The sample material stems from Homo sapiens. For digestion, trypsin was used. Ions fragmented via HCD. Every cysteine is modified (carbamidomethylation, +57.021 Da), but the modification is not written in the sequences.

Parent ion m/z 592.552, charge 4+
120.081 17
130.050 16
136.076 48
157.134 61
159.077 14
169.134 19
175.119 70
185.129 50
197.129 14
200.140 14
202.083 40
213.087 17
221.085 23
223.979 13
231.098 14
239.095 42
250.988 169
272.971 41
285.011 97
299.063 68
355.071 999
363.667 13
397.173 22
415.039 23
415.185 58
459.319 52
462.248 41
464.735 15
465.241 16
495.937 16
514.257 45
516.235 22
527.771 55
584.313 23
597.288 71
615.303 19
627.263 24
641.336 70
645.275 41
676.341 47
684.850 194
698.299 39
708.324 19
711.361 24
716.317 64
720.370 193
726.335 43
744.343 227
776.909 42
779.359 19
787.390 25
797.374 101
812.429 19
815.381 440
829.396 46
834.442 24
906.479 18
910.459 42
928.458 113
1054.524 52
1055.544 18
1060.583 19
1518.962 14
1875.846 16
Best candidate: VPSTETEALASNLMGMFEKRR
Match probability: 95%
Modified residues: none
Calculated mass: 2366.1723 Da
Matched intensity: 55%
Backbone bonds with an ion: 13 of 20
From protein: Rab GDP dissociation inhibitor alpha (GDI1, P31150)
Position in protein: 119-139
Species: Homo sapiens
Observed mass: 2366.179 Da
Stretches of unproven order: V1-P2, S3-E5, G15-E18, K19-R20
Fragment ions: {"175.119": "y1", "459.319": "y3", "462.248": "y7++", "1054.524": "y8", "527.771": "y8++", "584.313": "y9++", "641.336": "y10++", "684.850": "y11++", "720.370": "y12++", "776.909": "y13++", "812.429": "y14++", "197.129": "b2", "514.257": "b5", "615.303": "b6", "744.343": "b7", "815.381": "b8", "928.458": "b9", "676.341": "y11-NH3++", "711.361": "y12-H2O++", "597.288": "b6-H2O", "726.335": "b7-H2O", "797.374": "b8-H2O", "910.459": "b9-H2O", "169.134": "a2", "787.390": "a8", "157.134": "internal AL-CO", "159.077": "internal AS", "185.129": "internal AL", "202.083": "internal SN", "213.087": "internal TE-H2O", "231.098": "internal TE", "415.185": "internal PSTE", "516.235": "internal PSTET", "645.275": "internal PSTETE", "120.081": "imm(F)"}